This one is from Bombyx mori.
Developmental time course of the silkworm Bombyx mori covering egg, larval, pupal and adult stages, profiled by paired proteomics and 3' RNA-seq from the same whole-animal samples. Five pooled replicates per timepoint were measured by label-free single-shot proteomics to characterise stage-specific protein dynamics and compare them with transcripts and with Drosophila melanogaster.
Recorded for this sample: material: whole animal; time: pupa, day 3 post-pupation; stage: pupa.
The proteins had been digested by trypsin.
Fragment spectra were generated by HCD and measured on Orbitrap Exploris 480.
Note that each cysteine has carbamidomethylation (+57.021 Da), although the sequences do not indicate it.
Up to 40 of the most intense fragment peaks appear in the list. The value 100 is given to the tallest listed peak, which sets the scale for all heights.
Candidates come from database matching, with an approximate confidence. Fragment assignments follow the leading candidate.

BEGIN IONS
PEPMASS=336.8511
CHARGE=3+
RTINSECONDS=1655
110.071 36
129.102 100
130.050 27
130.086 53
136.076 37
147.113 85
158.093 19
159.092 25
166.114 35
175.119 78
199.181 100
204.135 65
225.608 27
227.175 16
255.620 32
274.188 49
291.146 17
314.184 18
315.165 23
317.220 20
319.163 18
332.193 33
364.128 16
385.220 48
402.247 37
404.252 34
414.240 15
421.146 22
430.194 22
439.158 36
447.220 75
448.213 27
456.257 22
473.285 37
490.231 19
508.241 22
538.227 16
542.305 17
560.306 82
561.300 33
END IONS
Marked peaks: 147.113 y1 +K, 317.220 y3 +GI, 404.252 y4 +S, 508.241 b4, 129.102 y1-H2O, 130.086 y1-NH3, 490.231 b4-H2O, 136.076 immonium Y
Suggested sequence: KYESPSGIK (confident)
Error: +2.7 ppm | Share of listed intensity explained: 25%